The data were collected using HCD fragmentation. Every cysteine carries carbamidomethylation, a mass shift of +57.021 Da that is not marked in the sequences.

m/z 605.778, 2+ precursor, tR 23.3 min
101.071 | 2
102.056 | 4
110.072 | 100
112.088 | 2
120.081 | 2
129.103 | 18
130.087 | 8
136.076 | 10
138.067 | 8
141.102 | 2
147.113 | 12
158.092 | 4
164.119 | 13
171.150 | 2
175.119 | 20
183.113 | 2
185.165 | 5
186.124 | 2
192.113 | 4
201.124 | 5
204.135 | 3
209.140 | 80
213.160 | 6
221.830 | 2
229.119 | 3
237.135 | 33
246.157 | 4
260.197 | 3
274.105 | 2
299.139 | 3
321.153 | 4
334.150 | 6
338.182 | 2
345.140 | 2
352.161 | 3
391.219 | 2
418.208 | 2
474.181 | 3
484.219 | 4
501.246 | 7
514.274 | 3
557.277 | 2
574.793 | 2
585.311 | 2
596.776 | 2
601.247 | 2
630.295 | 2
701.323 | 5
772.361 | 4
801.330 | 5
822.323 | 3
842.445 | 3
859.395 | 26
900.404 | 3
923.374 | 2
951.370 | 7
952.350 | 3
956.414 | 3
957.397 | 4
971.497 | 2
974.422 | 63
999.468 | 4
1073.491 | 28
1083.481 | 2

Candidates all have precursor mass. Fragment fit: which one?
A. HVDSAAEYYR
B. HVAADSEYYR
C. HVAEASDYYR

Chosen: A (HVDSAAEYYR). Count of matched b and y ions: 11 for A, 7 for B and 7 for C.

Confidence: secure
Peak identities: {"102.056": "Imm-E", "110.072": "Imm-H", "112.088": "Imm-R-NH3", "136.076": "Imm-Y", "158.092": "y_1-NH3", "175.119": "y_1", "209.140": "a_2", "237.135": "b_2", "274.105": "internal DSA", "321.153": "y_2-NH3", "334.150": "b_3-H2O", "338.182": "y_2", "345.140": "internal DSAA", "352.161": "b_3", "484.219": "y_3-NH3", "501.246": "y_3", "596.776": "prec-H2O 2+", "630.295": "y_4", "701.323": "y_5", "772.361": "y_6", "859.395": "y_7", "956.414": "y_8-H2O", "957.397": "y_8-NH3", "974.422": "y_8", "1073.491": "y_9"}